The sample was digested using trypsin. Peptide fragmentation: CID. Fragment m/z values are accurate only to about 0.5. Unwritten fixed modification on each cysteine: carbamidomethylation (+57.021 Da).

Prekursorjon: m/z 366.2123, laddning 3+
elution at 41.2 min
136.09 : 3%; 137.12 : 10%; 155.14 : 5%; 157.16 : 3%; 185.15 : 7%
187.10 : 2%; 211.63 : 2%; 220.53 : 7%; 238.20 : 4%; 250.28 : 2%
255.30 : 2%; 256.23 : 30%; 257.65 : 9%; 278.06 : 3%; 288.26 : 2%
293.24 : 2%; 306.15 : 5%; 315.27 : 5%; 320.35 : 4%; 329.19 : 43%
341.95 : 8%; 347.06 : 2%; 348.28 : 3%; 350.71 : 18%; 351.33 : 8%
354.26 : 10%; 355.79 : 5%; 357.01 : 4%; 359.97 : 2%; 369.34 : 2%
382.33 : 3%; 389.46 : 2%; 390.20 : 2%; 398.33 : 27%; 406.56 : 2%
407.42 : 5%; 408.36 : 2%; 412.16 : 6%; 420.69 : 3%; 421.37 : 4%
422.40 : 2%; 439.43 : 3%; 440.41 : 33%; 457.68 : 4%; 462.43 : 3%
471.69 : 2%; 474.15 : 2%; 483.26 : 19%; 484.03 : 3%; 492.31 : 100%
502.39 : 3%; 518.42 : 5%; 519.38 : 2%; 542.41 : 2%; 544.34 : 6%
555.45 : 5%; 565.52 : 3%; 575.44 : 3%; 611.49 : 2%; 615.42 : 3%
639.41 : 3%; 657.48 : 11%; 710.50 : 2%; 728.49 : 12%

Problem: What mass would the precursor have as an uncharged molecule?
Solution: Evaluating 3 × (m/z − 1.00728) gives 1095.615 Da.

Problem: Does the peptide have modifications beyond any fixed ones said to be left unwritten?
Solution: Yes: a heavy SILAC label on K2 and a heavy SILAC label on K9.

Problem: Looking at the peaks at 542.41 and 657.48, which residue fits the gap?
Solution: gap=115.07; residue=aspartate (D); residue mass=115.03

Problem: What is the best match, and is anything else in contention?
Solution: IK(+8)EYDALTK(+8)
Certainty: 0.99

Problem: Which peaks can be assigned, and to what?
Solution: 136.09 = Imm-Y; 155.14 = y1; 250.28 = b2; 256.23 = y2; 329.19 = b5++; 350.71 = y6-H2O++; 351.33 = a3 or y3-H2O; 421.37 = b7++; 440.41 = y4; 492.31 = y8++; 542.41 = b4; 555.45 = y5; 639.41 = b5-H2O; 657.48 = b5; 728.49 = b6

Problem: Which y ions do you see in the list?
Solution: y1, y2, y4, y5 and y8.